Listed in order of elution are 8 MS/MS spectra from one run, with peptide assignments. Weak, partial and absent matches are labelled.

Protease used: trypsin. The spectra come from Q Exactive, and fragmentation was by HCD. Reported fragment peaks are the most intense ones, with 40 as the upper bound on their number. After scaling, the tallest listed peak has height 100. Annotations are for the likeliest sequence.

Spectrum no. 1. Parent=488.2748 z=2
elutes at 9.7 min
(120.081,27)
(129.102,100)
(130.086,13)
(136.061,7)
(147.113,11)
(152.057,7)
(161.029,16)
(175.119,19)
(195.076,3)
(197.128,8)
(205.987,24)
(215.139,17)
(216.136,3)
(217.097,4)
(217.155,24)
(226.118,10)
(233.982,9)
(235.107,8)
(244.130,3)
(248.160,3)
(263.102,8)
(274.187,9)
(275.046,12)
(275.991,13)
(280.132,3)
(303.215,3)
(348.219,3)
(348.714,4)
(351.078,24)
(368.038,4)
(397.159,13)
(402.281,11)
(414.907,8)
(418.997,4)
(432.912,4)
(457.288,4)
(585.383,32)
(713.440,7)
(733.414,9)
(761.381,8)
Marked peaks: no assignments
Sequence: unassigned
Observed mass: 974.535 Da

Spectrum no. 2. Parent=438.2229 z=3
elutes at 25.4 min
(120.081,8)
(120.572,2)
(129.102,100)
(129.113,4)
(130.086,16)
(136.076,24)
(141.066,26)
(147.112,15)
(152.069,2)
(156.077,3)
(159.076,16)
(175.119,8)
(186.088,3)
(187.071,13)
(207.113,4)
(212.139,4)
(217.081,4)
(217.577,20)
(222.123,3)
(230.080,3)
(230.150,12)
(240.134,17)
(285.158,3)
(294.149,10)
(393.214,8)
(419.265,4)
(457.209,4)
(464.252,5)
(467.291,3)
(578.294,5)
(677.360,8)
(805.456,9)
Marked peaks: no assignments
Sequence: unknown
Observed mass: 1311.647 Da

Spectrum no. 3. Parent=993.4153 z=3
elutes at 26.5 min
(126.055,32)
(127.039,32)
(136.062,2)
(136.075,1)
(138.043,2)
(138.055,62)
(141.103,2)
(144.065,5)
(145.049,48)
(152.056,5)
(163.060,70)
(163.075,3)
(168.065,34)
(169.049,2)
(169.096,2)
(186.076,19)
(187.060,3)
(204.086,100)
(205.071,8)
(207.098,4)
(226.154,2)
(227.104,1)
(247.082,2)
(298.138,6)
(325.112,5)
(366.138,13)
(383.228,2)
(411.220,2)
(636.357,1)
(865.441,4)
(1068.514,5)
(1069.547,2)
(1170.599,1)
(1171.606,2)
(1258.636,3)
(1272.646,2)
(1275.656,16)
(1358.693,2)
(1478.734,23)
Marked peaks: no assignments
Sequence: unknown
Observed mass: 2977.224 Da

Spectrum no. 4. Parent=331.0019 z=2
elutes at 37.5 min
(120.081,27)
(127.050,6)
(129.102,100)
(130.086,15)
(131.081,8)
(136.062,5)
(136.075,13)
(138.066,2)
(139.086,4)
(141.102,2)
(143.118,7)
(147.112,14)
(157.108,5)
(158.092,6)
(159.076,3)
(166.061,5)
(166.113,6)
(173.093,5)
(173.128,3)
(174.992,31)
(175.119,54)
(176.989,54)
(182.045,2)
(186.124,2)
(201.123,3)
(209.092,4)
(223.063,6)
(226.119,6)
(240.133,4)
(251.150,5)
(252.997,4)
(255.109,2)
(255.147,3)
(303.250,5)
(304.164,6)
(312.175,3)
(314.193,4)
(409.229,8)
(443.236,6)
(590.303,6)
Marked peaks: no assignments
Sequence: no peptide assigned
Observed mass: 659.989 Da

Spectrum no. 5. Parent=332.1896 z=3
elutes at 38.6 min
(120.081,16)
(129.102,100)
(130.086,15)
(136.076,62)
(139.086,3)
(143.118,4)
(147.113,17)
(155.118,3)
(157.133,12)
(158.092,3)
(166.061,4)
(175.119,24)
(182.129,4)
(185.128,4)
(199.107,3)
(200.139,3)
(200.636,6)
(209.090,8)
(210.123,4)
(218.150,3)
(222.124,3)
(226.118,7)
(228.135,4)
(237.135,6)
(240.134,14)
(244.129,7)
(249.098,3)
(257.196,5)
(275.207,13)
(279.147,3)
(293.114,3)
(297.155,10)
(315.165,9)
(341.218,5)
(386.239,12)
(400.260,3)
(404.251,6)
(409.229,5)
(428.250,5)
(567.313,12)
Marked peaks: y1 = 147.113, y2 = 275.207, y3 = 404.251, y4 = 567.313, b2 = 244.129, b3 = 315.165, b4 = 428.250, y1-H2O = 129.102, y1-NH3 = 130.086, y2-H2O = 257.196, y3-H2O = 386.239, b2-H2O = 226.118, b3-H2O = 297.155, internal-AL-CO = 157.133, internal-AL = 185.128, internal-KA = 200.139, internal-YE = 293.114, immonium Y = 136.076
Sequence: DKALYEKK, highly likely, 95%
Modifications: none
Theoretical neutral mass: 993.5495 Da
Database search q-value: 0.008
Observed mass: 993.547 Da

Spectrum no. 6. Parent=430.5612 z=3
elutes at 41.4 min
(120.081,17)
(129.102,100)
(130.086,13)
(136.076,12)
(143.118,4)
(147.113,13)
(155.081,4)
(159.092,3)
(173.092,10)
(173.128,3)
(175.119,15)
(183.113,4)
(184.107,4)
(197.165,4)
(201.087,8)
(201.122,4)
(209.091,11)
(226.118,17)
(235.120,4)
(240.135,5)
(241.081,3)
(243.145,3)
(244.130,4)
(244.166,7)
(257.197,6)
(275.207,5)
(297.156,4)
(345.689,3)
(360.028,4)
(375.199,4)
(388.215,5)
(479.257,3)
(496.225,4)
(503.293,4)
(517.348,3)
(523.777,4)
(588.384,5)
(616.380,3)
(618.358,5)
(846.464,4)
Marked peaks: no assignments
Sequence: no reliable match
Observed mass: 1288.662 Da

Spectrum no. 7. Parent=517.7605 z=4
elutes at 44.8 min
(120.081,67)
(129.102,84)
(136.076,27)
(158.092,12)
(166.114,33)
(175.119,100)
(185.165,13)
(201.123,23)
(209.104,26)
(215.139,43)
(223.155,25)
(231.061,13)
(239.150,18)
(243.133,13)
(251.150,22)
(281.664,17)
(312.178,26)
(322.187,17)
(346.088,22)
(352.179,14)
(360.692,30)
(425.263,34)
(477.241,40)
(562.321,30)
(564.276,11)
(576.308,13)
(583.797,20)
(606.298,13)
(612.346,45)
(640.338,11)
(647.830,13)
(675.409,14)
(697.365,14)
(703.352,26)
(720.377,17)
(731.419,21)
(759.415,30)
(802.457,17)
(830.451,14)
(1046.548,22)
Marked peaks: y1 = 175.119, y2 = 312.178, y6 = 720.377, y6++ = 360.692, y11++ = 640.338, y1-NH3 = 158.092, y3-NH3 = 352.179, y6-NH3 = 703.352, immonium Y = 136.076
Sequence: AVTSMVAEYAVEPHLTGHR, less likely, 20%; or DFGARLVALM(+15.99)AGWGGEVFR, less likely, 15%; or anything else, more likely than not, 65%
More than one sequence is compatible with the scan.
Observed mass: 2067.013 Da

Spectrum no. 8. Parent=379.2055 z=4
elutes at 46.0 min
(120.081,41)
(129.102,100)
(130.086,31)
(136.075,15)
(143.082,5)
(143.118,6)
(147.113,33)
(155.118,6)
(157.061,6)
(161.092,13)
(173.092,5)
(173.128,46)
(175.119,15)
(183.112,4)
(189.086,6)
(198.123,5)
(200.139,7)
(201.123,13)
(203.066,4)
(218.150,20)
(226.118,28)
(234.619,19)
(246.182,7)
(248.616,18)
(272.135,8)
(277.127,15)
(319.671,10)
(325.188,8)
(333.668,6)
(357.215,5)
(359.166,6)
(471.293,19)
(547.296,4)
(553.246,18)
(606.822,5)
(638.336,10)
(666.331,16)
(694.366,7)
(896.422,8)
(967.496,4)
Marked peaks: y1 = 147.113, y2 = 218.150, y10++ = 606.822, b2 = 189.086, y1-H2O = 129.102, y1-NH3 = 130.086, y2-H2O = 200.139, y2-NH3 = 201.123, a2 = 161.092, internal-DRFK = 547.296, immonium F = 120.081
Sequence: TSLSDFDRFKVAK, highly likely, 90%
Modifications: none
Theoretical neutral mass: 1512.7936 Da
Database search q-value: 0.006
Observed mass: 1512.793 Da